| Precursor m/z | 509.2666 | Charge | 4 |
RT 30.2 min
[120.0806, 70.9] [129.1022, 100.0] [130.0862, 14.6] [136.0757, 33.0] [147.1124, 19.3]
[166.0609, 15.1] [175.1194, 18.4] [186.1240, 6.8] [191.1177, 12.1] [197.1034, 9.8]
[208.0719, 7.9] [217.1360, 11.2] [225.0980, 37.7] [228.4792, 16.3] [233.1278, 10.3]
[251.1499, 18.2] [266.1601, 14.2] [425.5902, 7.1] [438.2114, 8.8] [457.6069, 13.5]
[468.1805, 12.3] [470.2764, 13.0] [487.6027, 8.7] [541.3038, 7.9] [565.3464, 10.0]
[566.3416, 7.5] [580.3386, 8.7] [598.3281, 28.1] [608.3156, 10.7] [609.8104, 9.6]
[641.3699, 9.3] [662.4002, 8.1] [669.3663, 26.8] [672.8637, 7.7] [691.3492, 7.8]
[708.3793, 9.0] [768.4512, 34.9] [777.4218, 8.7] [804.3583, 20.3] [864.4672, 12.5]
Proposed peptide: RELAAGAFGTKKPNADEMK (0.90)
Mods: none
Chemical formula: C87H144N26O28S
Mass error: +0.4 ppm
Explained intensity: 47%
Backbone bonds with an ion: 7 of 18
Protein match: Helicase-like transcription factor (HLTF, Q14527)
Protein's organism: Homo sapiens
Precursor neutral mass: 2033.037 Da
Order not shown by the fragments: R1-A4, G9-K12, P13-M18
Assigned peaks: 147.1124 [y1], 804.3583 [y7], 609.8104 [y11++], 470.2764 [b4], 541.3038 [b5], 598.3281 [b6], 669.3663 [b7], 129.1022 [y1-H2O], 130.0862 [y1-NH3], 191.1177 [b3-H2O++], 641.3699 [a7], 120.0806 [imm. F]

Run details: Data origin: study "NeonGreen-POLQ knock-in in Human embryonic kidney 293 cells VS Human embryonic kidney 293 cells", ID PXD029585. The sample material stems from Homo sapiens. The sample: strain: HEK-293T; material: nuclear extract; extract: mNeonGreen-Trap immunoprecipitation. Protein digestion was performed with trypsin. Instrument = Orbitrap Exploris 480; fragmentation = HCD.